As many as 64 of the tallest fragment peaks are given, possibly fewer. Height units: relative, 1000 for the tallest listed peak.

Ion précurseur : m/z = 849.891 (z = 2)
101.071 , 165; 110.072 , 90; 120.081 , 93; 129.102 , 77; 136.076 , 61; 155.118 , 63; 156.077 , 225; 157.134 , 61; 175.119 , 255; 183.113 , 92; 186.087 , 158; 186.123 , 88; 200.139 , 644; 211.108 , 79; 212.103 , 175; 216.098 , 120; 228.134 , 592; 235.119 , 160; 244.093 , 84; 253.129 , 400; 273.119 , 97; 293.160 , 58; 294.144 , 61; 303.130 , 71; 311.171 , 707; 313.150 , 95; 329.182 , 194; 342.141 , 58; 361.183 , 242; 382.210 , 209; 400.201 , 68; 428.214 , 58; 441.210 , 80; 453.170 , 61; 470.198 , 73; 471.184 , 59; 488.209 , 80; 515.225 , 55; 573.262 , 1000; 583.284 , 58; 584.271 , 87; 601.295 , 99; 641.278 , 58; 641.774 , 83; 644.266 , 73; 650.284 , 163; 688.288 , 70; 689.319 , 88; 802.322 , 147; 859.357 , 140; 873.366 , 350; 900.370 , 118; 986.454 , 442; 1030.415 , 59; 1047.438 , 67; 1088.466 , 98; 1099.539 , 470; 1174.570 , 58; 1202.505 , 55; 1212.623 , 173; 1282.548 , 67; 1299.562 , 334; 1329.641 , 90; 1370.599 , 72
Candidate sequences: {"NLTAPNTQSQEDFPH": 0.99}
Mods: none; Theoretical neutral mass: 1697.7645 Da; Source protein: Drosophila dodeca-satellite protein 1 (Dp1, Q9U982); Protein positions: 1266-1280; Measured neutral mass: 1697.767 Da; Termini: one end was not made by the enzyme; Residues whose order the peaks leave open: N1-L2, T7-Q8, S9-Q10
Annotated peaks: 311.171 b3-H2O | 200.139 a2 | 228.134 b2 | 253.129 y2 | 156.077 y1 | 382.210 b4-H2O | 329.182 b3 | 212.103 int. PN | 101.071 immonium Q | 650.284 y11^2 | 235.119 y2-H2O | 859.357 y7 | 216.098 int. NT | 1088.466 y9 | 313.150 int. PNT | 120.081 immonium F | 110.072 immonium H | 641.774 y11-NH3^2 | 441.210 int. PNTQ | 211.108 b2-NH3 | 644.266 y5 | 1370.599 y12 | 400.201 y3 | 1282.548 b12-NH3 | 641.278 y11-H2O^2 | 1202.505 y10 | 515.225 y4

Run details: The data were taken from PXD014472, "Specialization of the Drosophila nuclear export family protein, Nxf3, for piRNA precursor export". The sample originates from Drosophila melanogaster. Experimental condition: strain: w1118; material: ovary; genotype: wild type (control); time: 3-5 days old; treatment: Nxf3 immunoprecipitation; extract: anti-Nxf3 immunoprecipitate, on-bead trypsin digest. Protein cleavage by trypsin. Fragmentation was carried out by HCD, with Q Exactive HF as the instrument.